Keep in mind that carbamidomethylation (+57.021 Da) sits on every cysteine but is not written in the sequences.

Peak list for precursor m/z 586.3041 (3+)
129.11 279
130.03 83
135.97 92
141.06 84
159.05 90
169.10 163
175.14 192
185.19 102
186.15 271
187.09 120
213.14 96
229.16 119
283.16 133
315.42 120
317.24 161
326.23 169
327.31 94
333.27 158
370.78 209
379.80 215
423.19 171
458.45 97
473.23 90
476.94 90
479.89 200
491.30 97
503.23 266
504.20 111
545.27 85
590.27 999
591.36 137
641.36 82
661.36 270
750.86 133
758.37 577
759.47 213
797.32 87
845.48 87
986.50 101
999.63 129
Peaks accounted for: 590.27 y6+, 758.37 y8+, 186.15 b2+, 661.36 y7+, 503.23 y5+, 379.80 y8++, 759.47 y8+ M+1, 370.78 y8-H2O++, 175.14 y1+, 169.10 b2-NH3+, 317.24 y3+, 333.27 b3+, 591.36 y6+ M+1, 999.63 b9+, 229.16 y2-NH3+, 504.20 y5+ M+1, 986.50 y10+, 491.30 b9-H2O++, 545.27 b5+, 641.36 b6-NH3+
Assignment: GKFPDILNNPASGEAAR 0.99
Elemental formula: C76H121N23O25
Theoretical neutral mass: 1755.8904 Da
Intensity explained: 65%
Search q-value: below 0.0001
Protein: Methionine synthase (metH, A0QZX6)
Residues: 975-991
Neutral mass: 1755.890 Da
Order taken from the database: G1-K2, P4-D5, G13-E14

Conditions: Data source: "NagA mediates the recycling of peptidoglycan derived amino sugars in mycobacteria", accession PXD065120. Material from Mycolicibacterium smegmatis was analysed. Recorded for this sample: material: whole cells; medium: Middlebrook 7H9; time: mid-exponential phase (OD600 0.8); genotype: wild type. Enzymatic digestion was performed using trypsin. These spectra were measured on Orbitrap Fusion. Fragments were measured at unit resolution, so match them within 0.5 m/z.